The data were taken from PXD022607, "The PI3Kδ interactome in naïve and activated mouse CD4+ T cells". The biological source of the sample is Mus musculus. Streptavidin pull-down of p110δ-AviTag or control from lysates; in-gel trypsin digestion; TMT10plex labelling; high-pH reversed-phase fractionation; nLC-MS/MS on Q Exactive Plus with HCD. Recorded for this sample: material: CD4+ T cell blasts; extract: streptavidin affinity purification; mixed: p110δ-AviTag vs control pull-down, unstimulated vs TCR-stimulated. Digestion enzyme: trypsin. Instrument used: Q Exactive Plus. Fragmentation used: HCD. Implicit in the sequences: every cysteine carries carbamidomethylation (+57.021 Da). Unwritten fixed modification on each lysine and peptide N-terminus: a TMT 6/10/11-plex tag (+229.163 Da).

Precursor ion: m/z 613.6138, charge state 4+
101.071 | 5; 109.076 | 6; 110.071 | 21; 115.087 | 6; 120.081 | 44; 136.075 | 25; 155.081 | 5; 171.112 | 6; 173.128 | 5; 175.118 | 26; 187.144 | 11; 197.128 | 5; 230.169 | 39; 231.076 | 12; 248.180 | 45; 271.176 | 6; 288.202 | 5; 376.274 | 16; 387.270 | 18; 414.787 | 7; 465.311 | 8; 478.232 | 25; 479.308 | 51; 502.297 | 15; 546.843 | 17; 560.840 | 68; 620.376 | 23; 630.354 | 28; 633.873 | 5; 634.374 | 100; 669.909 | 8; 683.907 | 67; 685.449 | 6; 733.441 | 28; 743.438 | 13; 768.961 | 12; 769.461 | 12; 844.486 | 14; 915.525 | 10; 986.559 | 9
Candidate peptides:
1. LKQEYFVVAATLQDVIR, probability 99%
PTMs: only the fixed ones; Chemical formula: C108[13C]8H189N25[15N]2O30; Precursor mass error: -1.7 ppm; Cleavages seen: 14 of 16; Protein: Glycogen phosphorylase, liver form (Pygl, Q9ET01); Order not fixed by the main ion series: L1-Q3
Fragment matches:
101.071 | 5 [immonium Q]; 109.076 | 6 [?]; 110.071 | 21 [?]; 115.087 | 6 [?]; 120.081 | 44 [immonium F]; 136.075 | 25 [immonium Y]; 155.081 | 5 [?]; 171.112 | 6 [VA internal]; 173.128 | 5 [?]; 175.118 | 26 [y1]; 187.144 | 11 [?]; 197.128 | 5 [?]; 230.169 | 39 [intact tag]; 231.076 | 12 [?]; 248.180 | 45 [?]; 271.176 | 6 [y2-17]; 288.202 | 5 [y2]; 376.274 | 16 [?]; 387.270 | 18 [y3]; 414.787 | 7 [b3^2]; 465.311 | 8 [?]; 478.232 | 25 [?]; 479.308 | 51 [b4^2]; 502.297 | 15 [y4]; 546.843 | 17 [?]; 560.840 | 68 [b5^2]; 620.376 | 23 [?]; 630.354 | 28 [y5]; 633.873 | 5 [?]; 634.374 | 100 [b6^2]; 669.909 | 8 [?]; 683.907 | 67 [b7^2]; 685.449 | 6 [?]; 733.441 | 28 [b8^2]; 743.438 | 13 [y6]; 768.961 | 12 [b9^2]; 769.461 | 12 [b9^2 M+1]; 844.486 | 14 [y7]; 915.525 | 10 [y8]; 986.559 | 9 [y9]